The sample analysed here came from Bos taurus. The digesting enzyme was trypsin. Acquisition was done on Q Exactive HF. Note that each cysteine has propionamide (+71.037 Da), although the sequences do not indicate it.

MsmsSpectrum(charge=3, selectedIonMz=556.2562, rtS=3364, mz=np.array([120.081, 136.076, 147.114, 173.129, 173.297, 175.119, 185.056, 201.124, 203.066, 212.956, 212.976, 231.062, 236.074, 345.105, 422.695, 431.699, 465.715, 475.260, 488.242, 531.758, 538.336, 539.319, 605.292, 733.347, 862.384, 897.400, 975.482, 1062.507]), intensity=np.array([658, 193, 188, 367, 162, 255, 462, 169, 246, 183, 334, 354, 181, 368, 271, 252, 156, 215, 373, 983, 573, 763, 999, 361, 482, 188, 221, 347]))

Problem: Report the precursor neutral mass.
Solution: Neutral mass = 3 × (m/z − 1.00728) = 1665.747 Da.

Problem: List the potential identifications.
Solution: DDNLFSLEEEGKDR (0.99)

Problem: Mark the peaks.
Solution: 120.081 imm(F), 173.129 SL-CO internal, 175.119 y1, 201.124 SL internal, 203.066 a2, 231.062 b2, 345.105 b3, 422.695 y7-H2O(2+), 431.699 y7(2+), 475.260 y4, 488.242 y8(2+), 531.758 y9(2+), 605.292 y10(2+), 733.347 y6, 862.384 y7, 975.482 y8, 1062.507 y9

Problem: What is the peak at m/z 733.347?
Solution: It is y6 at m/z 733.347: the last 6 residues (EEGKDR), charge 1+.

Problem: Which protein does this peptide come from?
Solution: EMD protein (EMD, Q3SX08), residues 137 to 150.

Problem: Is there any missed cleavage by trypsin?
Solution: Number missed: 1, directly after K12.

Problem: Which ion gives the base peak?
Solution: Ion: y10(2+). m/z: 605.292. Corresponds to the last 10 residues (FSLEEEGKDR), charge 2+.